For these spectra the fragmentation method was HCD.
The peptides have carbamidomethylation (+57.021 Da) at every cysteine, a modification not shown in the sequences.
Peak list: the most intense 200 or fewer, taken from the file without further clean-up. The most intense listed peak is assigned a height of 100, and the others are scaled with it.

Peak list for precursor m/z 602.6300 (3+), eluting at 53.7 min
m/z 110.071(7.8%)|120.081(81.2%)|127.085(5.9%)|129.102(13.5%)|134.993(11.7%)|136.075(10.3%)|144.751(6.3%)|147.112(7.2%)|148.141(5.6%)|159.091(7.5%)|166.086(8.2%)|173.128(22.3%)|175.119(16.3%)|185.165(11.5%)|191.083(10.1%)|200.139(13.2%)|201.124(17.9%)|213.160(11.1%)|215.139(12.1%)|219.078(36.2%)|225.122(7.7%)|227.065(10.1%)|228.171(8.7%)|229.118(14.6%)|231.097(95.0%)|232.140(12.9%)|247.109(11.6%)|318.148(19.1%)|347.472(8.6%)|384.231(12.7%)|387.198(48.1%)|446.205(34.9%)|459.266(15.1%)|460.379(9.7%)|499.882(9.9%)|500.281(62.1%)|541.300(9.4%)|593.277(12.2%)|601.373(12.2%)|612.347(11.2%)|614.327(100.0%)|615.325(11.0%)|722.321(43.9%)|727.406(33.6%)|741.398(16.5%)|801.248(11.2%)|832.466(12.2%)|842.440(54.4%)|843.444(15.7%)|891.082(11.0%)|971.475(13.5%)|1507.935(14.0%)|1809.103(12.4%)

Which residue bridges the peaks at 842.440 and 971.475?
The spacing comes out at 129.035. That corresponds to glutamate (E), residue mass 129.043.

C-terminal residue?
Aspartate [D].

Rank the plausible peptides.
M[+15.9949]AVQFELEDLNLRPD (confident)

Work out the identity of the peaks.
614.327 is y5+; 231.097 is y2+; 120.081 is immonium F; 500.281 is y4+; 842.440 is y7+; 387.198 is y3+; 722.321 is b6+; 219.078 is b2+; 446.205 is b4+; 727.406 is y6+; 318.148 is b3+; 201.124 is int DL-CO; 843.444 is y7+ iso1; 229.118 is int DL; 971.475 is y8+; 384.231 is int NLR; 593.277 is b5+; 615.325 is y5+ iso1; 191.083 is a2+

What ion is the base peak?
m/z 614.327 is due to y5+, that is, the last 5 residues (NLRPD), charge 1+.

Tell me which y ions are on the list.
y2, y3, y4, y5, y6, y7 and y8.

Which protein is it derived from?
Mitochondrial-processing peptidase subunit alpha (PMPCA, Q10713), residues 186 to 200.